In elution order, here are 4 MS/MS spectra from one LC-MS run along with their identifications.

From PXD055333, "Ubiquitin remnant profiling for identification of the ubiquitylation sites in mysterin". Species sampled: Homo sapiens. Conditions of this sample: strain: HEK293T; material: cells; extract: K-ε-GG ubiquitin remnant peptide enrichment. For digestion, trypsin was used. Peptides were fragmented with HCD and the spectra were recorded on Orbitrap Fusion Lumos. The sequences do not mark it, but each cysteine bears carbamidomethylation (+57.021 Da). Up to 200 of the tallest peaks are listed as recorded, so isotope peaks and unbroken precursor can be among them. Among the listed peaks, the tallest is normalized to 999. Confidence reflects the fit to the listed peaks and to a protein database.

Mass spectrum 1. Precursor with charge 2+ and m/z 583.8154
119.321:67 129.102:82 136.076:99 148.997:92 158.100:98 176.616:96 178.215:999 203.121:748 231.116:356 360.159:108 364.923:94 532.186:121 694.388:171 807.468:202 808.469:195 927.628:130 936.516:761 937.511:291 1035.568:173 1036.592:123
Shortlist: {"MVELAK(gg)YAK": "90%", "MVELAKYAK(gg)": "5%"}
The site of the modification is ambiguous.
Annotated peaks (first sequence):
129.102: y1-H2O
136.076: immonium Y
203.121: a2
231.116: b2
360.159: b3
694.388: y5
807.468: y6
808.469: y6 isotope
936.516: y7

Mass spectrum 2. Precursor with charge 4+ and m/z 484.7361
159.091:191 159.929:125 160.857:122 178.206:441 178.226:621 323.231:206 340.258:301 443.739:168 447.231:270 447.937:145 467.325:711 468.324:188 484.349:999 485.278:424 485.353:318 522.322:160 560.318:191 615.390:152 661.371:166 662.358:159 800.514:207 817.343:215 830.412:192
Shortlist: {"CFHQLMK(gg)DTTLNWK": "90%"}
Annotated peaks:
159.091: immonium W
447.231: y3
560.318: y4
661.371: y5
817.343: b6

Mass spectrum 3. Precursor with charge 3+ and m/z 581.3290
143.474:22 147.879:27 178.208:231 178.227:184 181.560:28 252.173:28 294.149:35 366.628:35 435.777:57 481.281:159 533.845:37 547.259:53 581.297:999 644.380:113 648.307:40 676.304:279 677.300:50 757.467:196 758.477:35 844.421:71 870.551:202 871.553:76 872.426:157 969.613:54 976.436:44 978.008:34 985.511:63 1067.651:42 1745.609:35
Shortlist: {"RGGFEEPVLLK(gg)NIR": "90%"}
Annotated peaks:
435.777: y6++
533.845: y8++
547.259: b5
644.380: y4
648.307: a6
676.304: b6
757.467: y5
758.477: y5 isotope
870.551: y6
871.553: y6 isotope
872.426: b8
969.613: y7
985.511: b9

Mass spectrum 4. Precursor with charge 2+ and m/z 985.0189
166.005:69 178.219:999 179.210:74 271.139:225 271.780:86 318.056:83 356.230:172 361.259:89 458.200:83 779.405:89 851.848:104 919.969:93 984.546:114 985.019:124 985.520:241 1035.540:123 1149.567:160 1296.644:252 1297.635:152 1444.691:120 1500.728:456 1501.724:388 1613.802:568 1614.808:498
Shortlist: {"LK(gg)IGFFNQQYAEQLR": "90%"}
Annotated peaks:
356.230: b2
779.405: y6
919.969: y14-NH3++
985.019: parent++
985.520: parent++ isotope
1149.567: y9
1296.644: y10
1500.728: y12
1501.724: y12 isotope
1613.802: y13
1614.808: y13 isotope